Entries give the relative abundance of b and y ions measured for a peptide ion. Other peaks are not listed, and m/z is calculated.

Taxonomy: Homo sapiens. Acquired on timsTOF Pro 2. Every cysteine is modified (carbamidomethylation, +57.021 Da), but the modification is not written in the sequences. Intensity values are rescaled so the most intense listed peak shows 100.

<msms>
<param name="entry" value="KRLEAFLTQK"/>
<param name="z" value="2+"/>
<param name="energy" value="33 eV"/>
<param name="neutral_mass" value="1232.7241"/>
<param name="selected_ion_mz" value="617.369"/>
<peak_mz>275.171 376.219 398.287 489.303 527.330 598.367 707.409 745.436 858.520 949.535 959.567 1087.626 1105.636</peak_mz>
<rel>65 100 13 32 18 15 28 30 59 76 58 57 35</rel>
<ann>"y_2" "y_3" "b_3" "y_4" "b_4" "b_5" "y_6" "b_6" "b_7" "y_8" "b_8" "b_9" "y_9"</ann>
</msms>

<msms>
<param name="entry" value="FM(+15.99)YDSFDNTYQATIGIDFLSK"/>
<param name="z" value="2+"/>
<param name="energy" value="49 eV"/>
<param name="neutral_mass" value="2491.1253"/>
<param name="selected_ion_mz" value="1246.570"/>
<peak_mz>347.229 573.201 609.324 660.233 722.408 779.430 807.302 892.514 993.562 1064.599 1137.419 1192.657 1355.721 1499.578 1685.838</peak_mz>
<rel>75 84 55 31 50 100 80 83 17 56 20 52 36 38 19</rel>
<ann>"y_3" "b_4" "y_5" "b_5" "y_6" "y_7" "b_6" "y_8" "y_9" "y_10" "b_9" "y_11" "y_12" "b_12" "y_15"</ann>
</msms>

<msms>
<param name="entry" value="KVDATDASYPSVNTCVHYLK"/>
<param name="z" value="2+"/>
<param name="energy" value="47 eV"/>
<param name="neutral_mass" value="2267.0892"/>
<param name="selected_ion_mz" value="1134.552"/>
<peak_mz>560.319 630.309 659.388 701.346 788.378 951.442 1135.527 1317.662 1348.638 1638.794</peak_mz>
<rel>79 79 68 100 17 48 41 81 36 35</rel>
<ann>"y_4" "b_6" "y_5" "b_7" "b_8" "b_9" "b_11" "y_11" "b_13" "y_14"</ann>
</msms>

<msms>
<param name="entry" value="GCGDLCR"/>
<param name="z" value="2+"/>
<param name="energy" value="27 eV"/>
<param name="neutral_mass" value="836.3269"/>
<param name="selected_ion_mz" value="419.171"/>
<peak_mz>275.081 335.150 390.108 448.234 563.261 620.282</peak_mz>
<rel>16 22 9 49 32 100</rel>
<ann>"b_3" "y_2" "b_4" "y_3" "y_4" "y_5"</ann>
</msms>

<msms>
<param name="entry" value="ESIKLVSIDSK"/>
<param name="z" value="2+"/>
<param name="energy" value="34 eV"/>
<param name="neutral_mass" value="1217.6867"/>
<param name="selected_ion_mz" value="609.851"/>
<peak_mz>349.172 462.256 549.288 571.345 761.440</peak_mz>
<rel>29 27 22 100 53</rel>
<ann>"y_3" "y_4" "y_5" "b_5" "y_7"</ann>
</msms>

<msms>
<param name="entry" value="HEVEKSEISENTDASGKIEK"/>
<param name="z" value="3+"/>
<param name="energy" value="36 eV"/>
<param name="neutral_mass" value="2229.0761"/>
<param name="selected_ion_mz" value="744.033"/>
<peak_mz>366.716 389.239 476.740 495.220 661.388 692.323 732.425 804.392 839.389 952.473 982.495 1047.016 1062.543 1278.617</peak_mz>
<rel>100 10 20 55 44 63 26 33 25 12 12 81 28 27</rel>
<ann>"y_7^2" "y_3" "b_8^2" "b_4" "y_6" "b_12^2" "y_7" "y_15^2" "b_7" "b_8" "y_18^2" "y_19^2" "y_10" "y_12"</ann>
</msms>

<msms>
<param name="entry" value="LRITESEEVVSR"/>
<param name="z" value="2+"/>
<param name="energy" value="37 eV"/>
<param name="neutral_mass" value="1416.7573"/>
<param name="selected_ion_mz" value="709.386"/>
<peak_mz>262.151 270.192 361.219 383.277 460.288 484.324 589.330 613.367 700.399 718.373 805.405 829.441 934.448 958.484 1035.495 1057.552 1148.579 1156.621 1243.653</peak_mz>
<rel>7 21 18 18 82 15 100 71 38 8 57 43 50 49 48 45 62 39 73</rel>
<ann>"y_2" "b_2" "y_3" "b_3" "y_4" "b_4" "y_5" "b_5" "b_6" "y_6" "y_7" "b_7" "y_8" "b_8" "y_9" "b_9" "y_10" "b_10" "b_11"</ann>
</msms>

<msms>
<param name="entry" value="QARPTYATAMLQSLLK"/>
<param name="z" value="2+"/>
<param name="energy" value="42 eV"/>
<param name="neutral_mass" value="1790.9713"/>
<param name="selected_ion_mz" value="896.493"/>
<peak_mz>260.197 356.204 588.372 960.490 1091.530 1204.614 1332.673 1419.705 1645.873 1663.920</peak_mz>
<rel>99 100 36 82 14 15 15 60 47 15</rel>
<ann>"y_2" "b_3" "y_5" "b_9" "b_10" "b_11" "b_12" "b_13" "b_15" "y_15"</ann>
</msms>

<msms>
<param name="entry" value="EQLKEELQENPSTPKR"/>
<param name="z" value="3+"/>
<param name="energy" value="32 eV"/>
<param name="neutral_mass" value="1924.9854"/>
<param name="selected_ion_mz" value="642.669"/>
<peak_mz>343.203 499.287 501.314 528.775 588.346 685.399 757.373 870.457 928.485</peak_mz>
<rel>59 100 35 60 36 19 41 98 22</rel>
<ann>"y_6^2" "b_4" "y_4" "y_9^2" "y_5" "y_6" "b_6" "b_7" "y_8"</ann>
</msms>

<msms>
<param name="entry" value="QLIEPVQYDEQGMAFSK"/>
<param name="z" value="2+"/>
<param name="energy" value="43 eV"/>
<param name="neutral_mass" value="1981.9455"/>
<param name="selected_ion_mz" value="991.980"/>
<peak_mz>234.145 242.150 355.234 381.213 452.250 484.277 581.329 640.312 680.398 897.413 971.520 1012.440 1175.504 1215.589 1303.562 1343.648 1499.683 1628.726</peak_mz>
<rel>42 42 100 24 33 68 27 47 13 59 56 80 14 13 14 13 75 81</rel>
<ann>"y_2" "b_2" "b_3" "y_3" "y_4" "b_4" "b_5" "y_6" "b_6" "y_8" "b_8" "y_9" "y_10" "b_10" "y_11" "b_11" "y_13" "y_14"</ann>
</msms>

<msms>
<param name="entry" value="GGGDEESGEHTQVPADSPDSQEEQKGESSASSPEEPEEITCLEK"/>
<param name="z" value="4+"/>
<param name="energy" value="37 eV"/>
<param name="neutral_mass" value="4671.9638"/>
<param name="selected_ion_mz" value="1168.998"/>
<peak_mz>389.239 549.270 559.774 642.260 650.318 780.859 783.819 824.375 827.335 1118.540 1169.963 1473.678 1513.622 1557.138 1600.654 1653.662</peak_mz>
<rel>30 52 29 46 30 60 84 54 34 12 74 13 26 100 13 13</rel>
<ann>"y_3" "y_4" "y_9^2" "b_13^2" "y_5" "y_13^2" "b_16^2" "y_14^2" "b_17^2" "y_9" "b_23^2" "y_12" "b_30^2" "b_31^2" "b_32^2" "b_17"</ann>
</msms>

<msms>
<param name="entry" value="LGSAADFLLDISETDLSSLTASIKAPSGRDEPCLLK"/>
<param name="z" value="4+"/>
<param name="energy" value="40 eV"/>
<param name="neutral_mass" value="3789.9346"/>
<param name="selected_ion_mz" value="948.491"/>
<peak_mz>258.145 329.182 373.281 400.219 515.246 630.364 662.314 671.843 759.407 775.398 792.432 871.467 888.483 921.991 978.533 1022.049 1065.565 1087.556 1116.594 1122.107 1179.620 1230.144 1294.665 1338.181 1394.724 1452.237</peak_mz>
<rel>89 53 28 28 62 38 22 68 14 58 15 57 51 68 14 62 100 32 74 45 46 62 96 77 16 14</rel>
<ann>"b_3" "b_4" "y_3" "b_5" "b_6" "y_5" "b_7" "y_12^2" "y_6" "b_8" "y_14^2" "y_16^2" "b_9" "y_17^2" "y_18^2" "y_19^2" "y_20^2" "y_9" "b_11" "y_21^2" "y_22^2" "y_23^2" "y_24^2" "y_25^2" "y_26^2" "y_27^2"</ann>
</msms>

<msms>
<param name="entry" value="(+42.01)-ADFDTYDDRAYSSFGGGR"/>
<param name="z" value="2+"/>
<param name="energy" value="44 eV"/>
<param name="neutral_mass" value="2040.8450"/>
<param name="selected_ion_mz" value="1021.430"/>
<peak_mz>493.252 580.284 667.316 830.379 1057.517 1696.676</peak_mz>
<rel>17 100 100 41 47 95</rel>
<ann>"y_5" "y_6" "y_7" "y_8" "y_10" "b_14"</ann>
</msms>